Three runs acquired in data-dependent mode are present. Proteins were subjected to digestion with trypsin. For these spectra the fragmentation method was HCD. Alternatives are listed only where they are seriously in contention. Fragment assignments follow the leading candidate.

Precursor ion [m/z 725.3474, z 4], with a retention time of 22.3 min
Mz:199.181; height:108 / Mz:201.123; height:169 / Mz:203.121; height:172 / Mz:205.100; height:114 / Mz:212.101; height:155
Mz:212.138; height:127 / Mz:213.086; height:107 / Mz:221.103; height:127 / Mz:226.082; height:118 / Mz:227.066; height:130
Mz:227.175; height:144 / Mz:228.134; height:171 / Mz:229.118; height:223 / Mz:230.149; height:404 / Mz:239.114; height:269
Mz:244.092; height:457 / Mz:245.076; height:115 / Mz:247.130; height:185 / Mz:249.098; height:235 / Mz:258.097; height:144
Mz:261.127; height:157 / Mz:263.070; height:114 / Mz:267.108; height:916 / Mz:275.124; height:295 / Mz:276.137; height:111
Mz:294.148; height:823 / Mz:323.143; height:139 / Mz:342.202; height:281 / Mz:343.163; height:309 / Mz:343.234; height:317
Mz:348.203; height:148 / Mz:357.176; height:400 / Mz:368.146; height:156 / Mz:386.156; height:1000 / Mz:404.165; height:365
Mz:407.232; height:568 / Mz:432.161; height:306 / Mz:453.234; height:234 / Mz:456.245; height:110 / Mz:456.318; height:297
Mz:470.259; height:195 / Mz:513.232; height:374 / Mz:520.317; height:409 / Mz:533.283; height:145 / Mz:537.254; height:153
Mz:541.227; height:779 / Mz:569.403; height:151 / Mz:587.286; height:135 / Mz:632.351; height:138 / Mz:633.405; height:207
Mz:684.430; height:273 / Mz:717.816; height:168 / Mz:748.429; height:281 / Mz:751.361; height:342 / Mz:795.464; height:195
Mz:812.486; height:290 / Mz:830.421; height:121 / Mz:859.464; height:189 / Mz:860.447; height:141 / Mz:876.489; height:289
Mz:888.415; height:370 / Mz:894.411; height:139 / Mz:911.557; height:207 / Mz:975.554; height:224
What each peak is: 294.148 -> y2+ | 407.232 -> y3+ | 520.317 -> y4+ | 633.405 -> y5+ | 748.429 -> y6+ | 876.489 -> y7+ | 975.554 -> y8+ | 267.108 -> b2+ | 404.165 -> b3+ | 541.227 -> b4+ | 751.361 -> b6+ | 888.415 -> b7+ | 537.254 -> b9++ | 717.816 -> b12++ | 230.149 -> y2-CH4SO+ | 276.137 -> y2-H2O+ | 343.234 -> y3-CH4SO+ | 456.318 -> y4-CH4SO+ | 569.403 -> y5-CH4SO+ | 684.430 -> y6-CH4SO+ | 812.486 -> y7-CH4SO+ | 859.464 -> y7-NH3+ | 911.557 -> y8-CH4SO+ | 249.098 -> b2-H2O+ | 386.156 -> b3-H2O+ | 239.114 -> a2+ | 513.232 -> a4+ | 199.181 -> int IL-CO | 201.123 -> int DI-CO | 227.066 -> int DE-H2O | 227.175 -> int IL | 228.134 -> int QV | 229.118 -> int DI | 244.092 -> int QD | 245.076 -> int DE | 247.130 -> int HH-CO | 261.127 -> int LM[Oxidation] | 263.070 -> int M[Oxidation]D | 275.124 -> int HH | 342.202 -> int DIL | 343.163 -> int VQD | 348.203 -> int HPL | 357.176 -> int QDI | 456.245 -> int VQDI | 470.259 -> int QDIL | 533.283 -> int PLHGQ | 632.351 -> int PLHGQV
Likeliest peptide: HEHHPLHGQVM[Oxidation]DEQTMVQDILLM[Oxidation]K
P(correct): 65%
Other possibilities: HEHHPLHGQVMDEQTM[Oxidation]VQDILLM[Oxidation]K (35%)
Too few site-determining ions to place the modification firmly.
Neutral mass: 2897.360 Da